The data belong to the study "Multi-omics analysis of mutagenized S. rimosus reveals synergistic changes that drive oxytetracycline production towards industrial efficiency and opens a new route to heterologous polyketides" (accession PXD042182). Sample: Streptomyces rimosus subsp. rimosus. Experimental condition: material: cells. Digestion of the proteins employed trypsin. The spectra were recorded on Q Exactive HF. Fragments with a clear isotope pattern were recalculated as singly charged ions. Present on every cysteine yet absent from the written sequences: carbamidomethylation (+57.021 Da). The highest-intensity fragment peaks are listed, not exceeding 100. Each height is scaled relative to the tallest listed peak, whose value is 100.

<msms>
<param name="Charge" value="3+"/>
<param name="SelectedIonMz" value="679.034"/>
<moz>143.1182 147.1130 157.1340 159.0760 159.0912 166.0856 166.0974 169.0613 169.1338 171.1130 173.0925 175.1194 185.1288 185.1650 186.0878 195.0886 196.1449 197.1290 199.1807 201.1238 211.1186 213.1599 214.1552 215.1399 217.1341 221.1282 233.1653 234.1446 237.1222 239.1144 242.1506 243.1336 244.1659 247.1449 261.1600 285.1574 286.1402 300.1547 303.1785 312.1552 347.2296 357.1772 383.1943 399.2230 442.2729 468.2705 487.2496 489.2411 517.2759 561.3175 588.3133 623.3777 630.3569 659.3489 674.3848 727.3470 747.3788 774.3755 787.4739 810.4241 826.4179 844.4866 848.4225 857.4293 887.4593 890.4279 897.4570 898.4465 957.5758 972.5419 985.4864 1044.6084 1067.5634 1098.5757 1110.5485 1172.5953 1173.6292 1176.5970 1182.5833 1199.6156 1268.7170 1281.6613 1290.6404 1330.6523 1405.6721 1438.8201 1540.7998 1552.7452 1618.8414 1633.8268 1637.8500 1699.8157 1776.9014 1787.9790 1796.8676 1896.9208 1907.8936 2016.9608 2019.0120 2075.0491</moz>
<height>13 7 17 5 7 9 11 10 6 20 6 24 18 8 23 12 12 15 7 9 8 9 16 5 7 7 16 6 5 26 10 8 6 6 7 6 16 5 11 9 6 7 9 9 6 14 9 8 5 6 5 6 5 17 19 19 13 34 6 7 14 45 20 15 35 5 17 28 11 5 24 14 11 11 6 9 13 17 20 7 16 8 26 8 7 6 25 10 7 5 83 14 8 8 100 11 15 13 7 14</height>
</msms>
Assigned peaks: {"143.1182": "a2", "171.1130": "b2", "175.1194": "y1", "214.1552": "a3", "242.1506": "b3", "468.2705": "y4", "727.3470": "y7", "826.4179": "y8", "897.4570": "y9", "1067.5634": "y11", "1182.5833": "y12", "1281.6613": "y13"}
Putative peptide: VAATGLAGLVDGIAVSGDHGVR (prob. 0.90)
Molecular formula: C87H147N27O29
Intensity explained: 14%
Protein's organism: Streptomyces rimosus
Residues the ladder does not order: V1-A2, T4-L9, G12-I13, S16-D18, H19-V21